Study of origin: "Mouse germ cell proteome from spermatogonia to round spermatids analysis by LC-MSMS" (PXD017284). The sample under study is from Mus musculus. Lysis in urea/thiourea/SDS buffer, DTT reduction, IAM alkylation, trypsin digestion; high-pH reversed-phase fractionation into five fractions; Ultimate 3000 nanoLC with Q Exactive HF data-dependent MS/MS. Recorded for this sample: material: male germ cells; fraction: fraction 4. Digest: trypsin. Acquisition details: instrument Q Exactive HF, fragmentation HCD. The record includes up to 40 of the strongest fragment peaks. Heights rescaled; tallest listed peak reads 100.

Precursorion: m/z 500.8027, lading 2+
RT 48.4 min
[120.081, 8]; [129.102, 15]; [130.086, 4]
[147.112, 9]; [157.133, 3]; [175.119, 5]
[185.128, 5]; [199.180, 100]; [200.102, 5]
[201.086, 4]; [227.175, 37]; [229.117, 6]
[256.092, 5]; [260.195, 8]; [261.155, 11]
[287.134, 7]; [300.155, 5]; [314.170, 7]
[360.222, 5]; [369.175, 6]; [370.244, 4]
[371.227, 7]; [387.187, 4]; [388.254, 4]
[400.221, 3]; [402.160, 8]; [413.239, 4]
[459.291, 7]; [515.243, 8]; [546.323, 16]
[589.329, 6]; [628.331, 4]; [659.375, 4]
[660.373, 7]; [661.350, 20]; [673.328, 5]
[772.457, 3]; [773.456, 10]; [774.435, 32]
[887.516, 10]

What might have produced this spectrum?
ILLDSAQLK (0.99)

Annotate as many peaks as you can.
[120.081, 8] unassigned; [129.102, 15] y1-H2O; [130.086, 4] y1-NH3
[147.112, 9] y1; [157.133, 3] unassigned; [175.119, 5] unassigned
[185.128, 5] unassigned; [199.180, 100] a2; [200.102, 5] internal AQ
[201.086, 4] unassigned; [227.175, 37] b2; [229.117, 6] internal LD
[256.092, 5] unassigned; [260.195, 8] y2; [261.155, 11] unassigned
[287.134, 7] internal SAQ; [300.155, 5] unassigned; [314.170, 7] unassigned
[360.222, 5] unassigned; [369.175, 6] unassigned; [370.244, 4] y3-H2O
[371.227, 7] y3-NH3; [387.187, 4] internal LDSA; [388.254, 4] y3
[400.221, 3] unassigned; [402.160, 8] internal DSAQ; [413.239, 4] unassigned
[459.291, 7] y4; [515.243, 8] unassigned; [546.323, 16] y5
[589.329, 6] unassigned; [628.331, 4] unassigned; [659.375, 4] unassigned
[660.373, 7] unassigned; [661.350, 20] y6; [673.328, 5] unassigned
[772.457, 3] unassigned; [773.456, 10] unassigned; [774.435, 32] y7
[887.516, 10] y8